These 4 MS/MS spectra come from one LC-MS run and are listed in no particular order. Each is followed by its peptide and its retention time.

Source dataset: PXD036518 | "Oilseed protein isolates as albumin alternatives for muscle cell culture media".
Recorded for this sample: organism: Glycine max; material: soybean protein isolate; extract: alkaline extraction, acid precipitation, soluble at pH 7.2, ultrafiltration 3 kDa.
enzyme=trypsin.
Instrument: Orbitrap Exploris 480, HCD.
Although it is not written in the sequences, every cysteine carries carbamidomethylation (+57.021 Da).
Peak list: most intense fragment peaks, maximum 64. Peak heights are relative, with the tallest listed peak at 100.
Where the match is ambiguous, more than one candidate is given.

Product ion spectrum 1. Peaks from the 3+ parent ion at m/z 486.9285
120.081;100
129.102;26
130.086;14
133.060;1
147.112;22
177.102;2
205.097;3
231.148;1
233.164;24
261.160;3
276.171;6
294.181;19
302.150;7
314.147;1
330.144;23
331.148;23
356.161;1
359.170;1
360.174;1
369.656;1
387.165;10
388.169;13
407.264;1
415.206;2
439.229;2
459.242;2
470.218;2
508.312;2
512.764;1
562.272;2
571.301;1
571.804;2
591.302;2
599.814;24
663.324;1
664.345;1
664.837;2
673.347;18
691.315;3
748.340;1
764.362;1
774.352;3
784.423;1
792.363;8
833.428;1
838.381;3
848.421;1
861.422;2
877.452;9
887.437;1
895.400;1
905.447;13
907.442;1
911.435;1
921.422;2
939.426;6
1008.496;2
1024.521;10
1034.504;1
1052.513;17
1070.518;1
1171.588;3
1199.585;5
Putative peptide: LFGSNRFETLFK (0.99)
Marked peaks: y1 (147.112), y2 (294.181), y3 (407.264), y4 (508.312), y6 (784.423), y9(2+) (571.301), y10(2+) (599.814), y11(2+) (673.347), b2 (261.160), b9 (1052.513), y1-H2O (129.102), y1-NH3 (130.086), y2-H2O (276.171), y10-NH3(2+) (591.302), y11-H2O(2+) (664.345), y11-NH3(2+) (664.837), b9-H2O (1034.504), a2 (233.164), a9 (1024.521), int(FG-CO) (177.102), int(FG) (205.097), int(GSNR) (415.206), F immonium (120.081), y9(2+) iso1 (571.804)
Elution time: 50.3 minutes

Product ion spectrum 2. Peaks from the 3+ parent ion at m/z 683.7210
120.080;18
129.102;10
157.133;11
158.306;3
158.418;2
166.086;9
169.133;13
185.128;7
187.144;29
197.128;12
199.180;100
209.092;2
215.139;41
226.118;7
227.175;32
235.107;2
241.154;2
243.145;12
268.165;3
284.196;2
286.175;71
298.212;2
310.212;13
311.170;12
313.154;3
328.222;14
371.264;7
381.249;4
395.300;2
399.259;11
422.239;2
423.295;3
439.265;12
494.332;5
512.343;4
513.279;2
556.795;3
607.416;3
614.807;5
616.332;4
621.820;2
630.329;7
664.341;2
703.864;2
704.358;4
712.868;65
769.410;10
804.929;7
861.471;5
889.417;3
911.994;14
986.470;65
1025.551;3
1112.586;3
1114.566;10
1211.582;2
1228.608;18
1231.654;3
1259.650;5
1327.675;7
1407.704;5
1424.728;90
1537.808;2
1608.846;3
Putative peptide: LITLAIPVNKPGRFESFF (0.99)
Marked peaks: y1 (166.086), y2 (313.154), y7 (889.417), y8 (986.470), y9 (1114.566), y10 (1228.608), y10(2+) (614.807), y11 (1327.675), y11(2+) (664.341), y12 (1424.728), y12(2+) (712.868), y13 (1537.808), y13(2+) (769.410), y14 (1608.846), y14(2+) (804.929), y15(2+) (861.471), y16(2+) (911.994), b2 (227.175), b3 (328.222), b5 (512.343), y10-NH3 (1211.582), y12-NH3 (1407.704), y12-H2O(2+) (703.864), y12-NH3(2+) (704.358), b3-H2O (310.212), b4-H2O (423.295), b5-H2O (494.332), b6-H2O (607.416), a2 (199.180), int(LA-CO) (157.133), int(PV-CO) (169.133), int(LA) (185.128), int(IT-CO) (187.144), int(PV) (197.128), int(IT) (215.139), int(SF) (235.107), int(NK) (243.145), int(TLA-H2O) (268.165), int(TLA) (286.175), int(LAI) (298.212), int(PVN) (311.170), int(AIPV) (381.249), int(ITLA) (399.259), int(PVNK) (439.265), F immonium (120.080)
Elution time: 60.6 minutes

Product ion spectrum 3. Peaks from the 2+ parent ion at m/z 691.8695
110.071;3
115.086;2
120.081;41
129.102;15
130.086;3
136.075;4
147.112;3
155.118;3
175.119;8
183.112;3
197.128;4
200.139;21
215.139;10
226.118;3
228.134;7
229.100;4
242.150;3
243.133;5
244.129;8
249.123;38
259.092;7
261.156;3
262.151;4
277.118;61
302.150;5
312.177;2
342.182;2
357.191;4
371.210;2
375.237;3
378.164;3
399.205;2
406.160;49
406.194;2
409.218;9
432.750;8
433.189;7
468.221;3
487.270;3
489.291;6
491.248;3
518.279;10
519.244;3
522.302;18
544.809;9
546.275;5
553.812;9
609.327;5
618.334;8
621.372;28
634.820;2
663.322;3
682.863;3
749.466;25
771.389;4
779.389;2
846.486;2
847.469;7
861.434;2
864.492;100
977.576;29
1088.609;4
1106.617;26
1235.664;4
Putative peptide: FEEIN[+0.9840]KVLFSR (0.99)
Marked peaks: y1 (175.119), y2 (262.151), y3 (409.218), y4 (522.302), y5 (621.372), y6 (749.466), y6(2+) (375.237), y7 (864.492), y7(2+) (432.750), y8 (977.576), y8(2+) (489.291), y9 (1106.617), y9(2+) (553.812), y10 (1235.664), y10(2+) (618.334), b2 (277.118), b3 (406.160), b4 (519.244), b7 (861.434), y7-H2O (846.486), y7-NH3 (847.469), y9-H2O (1088.609), y9-H2O(2+) (544.809), y10-H2O(2+) (609.327), a2 (249.123), a3 (378.164), a4 (491.248), p-H2O(2+) (682.863), int(EI-CO) (215.139), int(EI) (243.133), int(N[+0.9840]K) (244.129), int(EE) (259.092), F immonium (120.081)
Elution time: 46.9 minutes

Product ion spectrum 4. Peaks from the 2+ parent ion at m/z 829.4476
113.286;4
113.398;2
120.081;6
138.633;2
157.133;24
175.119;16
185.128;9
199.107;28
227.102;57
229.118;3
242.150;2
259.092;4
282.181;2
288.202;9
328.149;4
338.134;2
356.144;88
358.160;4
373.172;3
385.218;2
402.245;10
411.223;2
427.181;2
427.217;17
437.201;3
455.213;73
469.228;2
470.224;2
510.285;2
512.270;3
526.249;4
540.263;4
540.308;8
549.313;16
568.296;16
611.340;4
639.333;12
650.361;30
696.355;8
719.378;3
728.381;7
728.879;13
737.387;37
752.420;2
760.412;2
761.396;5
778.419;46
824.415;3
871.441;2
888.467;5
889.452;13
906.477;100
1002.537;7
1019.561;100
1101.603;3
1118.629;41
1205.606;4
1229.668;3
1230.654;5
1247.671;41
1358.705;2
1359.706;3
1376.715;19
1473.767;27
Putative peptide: ALPEEVIQQTFNLR (0.99)
Marked peaks: y1 (175.119), y2 (288.202), y3 (402.245), y4 (549.313), y5 (650.361), y6 (778.419), y7 (906.477), y8 (1019.561), y8(2+) (510.285), y9 (1118.629), y10 (1247.671), y11 (1376.715), y12 (1473.767), y12(2+) (737.387), b2 (185.128), b3 (282.181), b4 (411.223), b5 (540.263), b6 (639.333), b7 (752.420), y3-NH3 (385.218), y6-H2O (760.412), y6-NH3 (761.396), y7-H2O (888.467), y7-NH3 (889.452), y8-NH3 (1002.537), y9-NH3 (1101.603), y10-H2O (1229.668), y10-NH3 (1230.654), y11-H2O (1358.705), y12-H2O(2+) (728.381), y12-NH3(2+) (728.879), a2 (157.133), a5 (512.270), a6 (611.340), int(PE-CO) (199.107), int(PE) (227.102), int(EV) (229.118), int(IQ) (242.150), int(EE) (259.092), int(PEE-H2O) (338.134), int(PEE) (356.144), int(EEV) (358.160), int(PEEV) (455.213), int(LPEE) (469.228), int(PEEVI) (568.296), int(PEEVIQ) (696.355), F immonium (120.081), y11-H2O iso1 (1359.706)
Elution time: 60.1 minutes